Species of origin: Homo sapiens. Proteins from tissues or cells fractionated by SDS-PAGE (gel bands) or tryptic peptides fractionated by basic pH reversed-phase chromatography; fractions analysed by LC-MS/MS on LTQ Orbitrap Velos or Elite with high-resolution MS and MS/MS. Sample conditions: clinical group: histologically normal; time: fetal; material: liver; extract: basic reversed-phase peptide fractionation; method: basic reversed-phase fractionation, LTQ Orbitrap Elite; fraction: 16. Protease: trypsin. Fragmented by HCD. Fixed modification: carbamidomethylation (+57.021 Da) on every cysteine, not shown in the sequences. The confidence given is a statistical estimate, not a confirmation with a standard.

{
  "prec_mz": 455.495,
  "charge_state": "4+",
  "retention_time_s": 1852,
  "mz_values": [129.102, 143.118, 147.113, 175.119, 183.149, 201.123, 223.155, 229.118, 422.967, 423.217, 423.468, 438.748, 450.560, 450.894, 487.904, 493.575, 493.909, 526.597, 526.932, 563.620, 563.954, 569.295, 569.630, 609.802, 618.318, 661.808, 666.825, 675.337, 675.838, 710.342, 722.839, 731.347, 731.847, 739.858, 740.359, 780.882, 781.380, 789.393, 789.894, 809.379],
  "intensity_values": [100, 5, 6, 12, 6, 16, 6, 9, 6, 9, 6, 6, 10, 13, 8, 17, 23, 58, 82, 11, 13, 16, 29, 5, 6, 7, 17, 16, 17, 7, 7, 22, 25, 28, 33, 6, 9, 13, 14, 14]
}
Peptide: IKVENTEENRRQFR
Confidence: 99%
Not ruled out: none close
Calculated monoisotopic mass: 1817.9496 Da | From protein: Fructose-bisphosphate aldolase B (ALDOB, P05062) | Position in protein: 47-60 | Order not fixed by the main ion series: T6-E8, N9-F13
Assignments: 175.12 is y1, 438.75 is y6++, 450.56 is y10+++, 450.89 is y10+++ 13C, 493.58 is y11+++, 493.91 is y11+++ 13C, 526.60 is y12+++, 526.93 is y12+++ 13C, 569.30 is y13+++, 569.63 is y13+++ 13C, 609.80 is y9-NH3++, 618.32 is y9++, 666.83 is y10-NH3++, 675.34 is y10++, 675.84 is y10++ 13C, 731.35 is y11-NH3++, 731.85 is y11-NH3++ 13C, 739.86 is y11++, 740.36 is y11++ 13C, 780.88 is y12-NH3++, 781.38 is y12-NH3++ 13C, 789.39 is y12++, 789.89 is y12++ 13C